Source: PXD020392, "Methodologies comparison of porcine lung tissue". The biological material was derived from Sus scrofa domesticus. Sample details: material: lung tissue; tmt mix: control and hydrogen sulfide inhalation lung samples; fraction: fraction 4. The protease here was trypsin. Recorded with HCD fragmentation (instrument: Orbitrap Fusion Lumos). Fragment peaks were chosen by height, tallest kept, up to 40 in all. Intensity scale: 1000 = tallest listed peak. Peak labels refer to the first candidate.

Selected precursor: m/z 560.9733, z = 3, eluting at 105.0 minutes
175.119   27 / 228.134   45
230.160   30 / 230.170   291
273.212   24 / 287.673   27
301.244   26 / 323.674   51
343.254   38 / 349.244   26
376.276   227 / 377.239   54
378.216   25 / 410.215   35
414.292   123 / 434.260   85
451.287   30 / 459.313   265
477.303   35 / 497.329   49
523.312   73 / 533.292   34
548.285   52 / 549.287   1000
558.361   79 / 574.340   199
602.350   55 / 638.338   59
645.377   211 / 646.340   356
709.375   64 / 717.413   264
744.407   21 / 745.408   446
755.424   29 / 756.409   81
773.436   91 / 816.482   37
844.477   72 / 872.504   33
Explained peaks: 376.276 [y1], 523.312 [y2], 638.338 [y3], 709.375 [y4], 377.239 [b1], 434.260 [b2], 549.287 [b3], 646.340 [b4], 745.408 [b5], 844.477 [b6], 459.313 [y2-CH4SO], 574.340 [y3-CH4SO], 645.377 [y4-CH4SO], 773.436 [y5-CH4SO], 410.215 [y5-H2O++], 872.504 [y6-CH4SO], 349.244 [a1], 717.413 [a5], 816.482 [a6], 228.134 [internal VQ], 230.170 [cleaved tag]
Proposed sequence: [+229.1629]-FGDPVVQADM[+15.9949]K[+229.1629]
Confidence: 0.99
Molecular formula: C69[13C]8H123N15[15N]2O22S
Theoretical neutral mass: 1679.8958 Da
Share of listed intensity explained: 82%
Bond coverage: 10 of 10